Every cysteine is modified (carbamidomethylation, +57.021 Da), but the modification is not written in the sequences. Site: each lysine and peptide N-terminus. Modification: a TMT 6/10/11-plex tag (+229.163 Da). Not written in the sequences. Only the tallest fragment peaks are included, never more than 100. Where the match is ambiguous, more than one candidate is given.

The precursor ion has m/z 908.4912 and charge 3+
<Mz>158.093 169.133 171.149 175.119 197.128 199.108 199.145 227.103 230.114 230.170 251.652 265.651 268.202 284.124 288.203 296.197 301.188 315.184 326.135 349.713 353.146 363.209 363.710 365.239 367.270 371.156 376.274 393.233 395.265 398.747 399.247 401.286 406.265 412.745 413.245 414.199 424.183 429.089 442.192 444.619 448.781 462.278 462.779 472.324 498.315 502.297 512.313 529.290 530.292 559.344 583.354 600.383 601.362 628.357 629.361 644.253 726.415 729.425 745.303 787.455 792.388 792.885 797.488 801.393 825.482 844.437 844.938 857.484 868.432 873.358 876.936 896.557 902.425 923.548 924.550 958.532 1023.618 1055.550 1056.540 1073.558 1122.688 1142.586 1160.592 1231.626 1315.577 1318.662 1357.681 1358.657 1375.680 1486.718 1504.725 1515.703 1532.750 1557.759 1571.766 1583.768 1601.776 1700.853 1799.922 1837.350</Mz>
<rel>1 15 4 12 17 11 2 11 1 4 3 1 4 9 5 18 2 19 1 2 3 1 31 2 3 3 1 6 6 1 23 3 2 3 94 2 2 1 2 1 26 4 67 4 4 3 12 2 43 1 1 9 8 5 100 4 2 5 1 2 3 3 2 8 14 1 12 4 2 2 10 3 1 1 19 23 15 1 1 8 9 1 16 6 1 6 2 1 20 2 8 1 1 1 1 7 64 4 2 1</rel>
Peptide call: YHVPVVVVPEGSASDTQEQAILR
Estimated probability: 99%
Modifications: only the fixed ones
Chemical formula: C118[13C]4H196N31[15N]O38
Matched intensity: 84%
Bond coverage: 22 of 22
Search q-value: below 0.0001
Observed mass: 2722.452 Da
Order not shown by the fragments: none
Assigned peaks: 175.119: y1 | 288.203: y2 | 401.286: y3 | 472.324: y4 | 600.383: y5 | 729.425: y6 | 857.484: y7 | 958.532: y8 | 1073.558: y9 | 1160.592: y10 | 1231.626: y11 | 1318.662: y12 | 1375.680: y13 | 1504.725: y14 | 1601.776: y15 | 801.393: y15²⁺ | 1700.853: y16 | 1799.922: y17 | 393.233: b1 | 530.292: b2 | 265.651: b2²⁺ | 629.361: b3 | 315.184: b3²⁺ | 726.415: b4 | 363.710: b4²⁺ | 825.482: b5 | 413.245: b5²⁺ | 924.550: b6 | 462.779: b6²⁺ | 1023.618: b7 | 512.313: b7²⁺ | 1122.688: b8 | 158.093: y1-NH3 | 583.354: y5-NH3 | 1055.550: y9-H2O | 1056.540: y9-NH3 | 1142.586: y10-H2O | 1357.681: y13-H2O | 1358.657: y13-NH3 | 1486.718: y14-H2O | 1583.768: y15-H2O | 792.388: y15-H2O²⁺ | 792.885: y15-NH3²⁺ | 365.239: a1 | 502.297: a2 | 601.362: a3 | 797.488: a5 | 896.557: a6 | 169.133: internal VP-CO | 171.149: internal VV-CO | 197.128: internal VP | 199.108: internal PE-CO | 199.145: internal VV | 227.103: internal PE | 230.114: internal TQ | 284.124: internal PEG | 296.197: internal VPV | 371.156: internal PEGS | 395.265: internal VPVV | 442.192: internal PEGSA | 230.170: tag ion

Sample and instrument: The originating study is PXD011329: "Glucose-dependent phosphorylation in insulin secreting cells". Species sampled: Rattus norvegicus. Conditions of this sample: strain: INS-1E; material: cell lysate; medium: Krebs-Ringer bicarbonate HEPES buffer; multiplexed conditions: high glucose 16.7 mM and low glucose 2.5 mM at 5, 30 and 60 min. Peptides were produced with trypsin as the protease. Acquisition was done on LTQ Orbitrap Elite.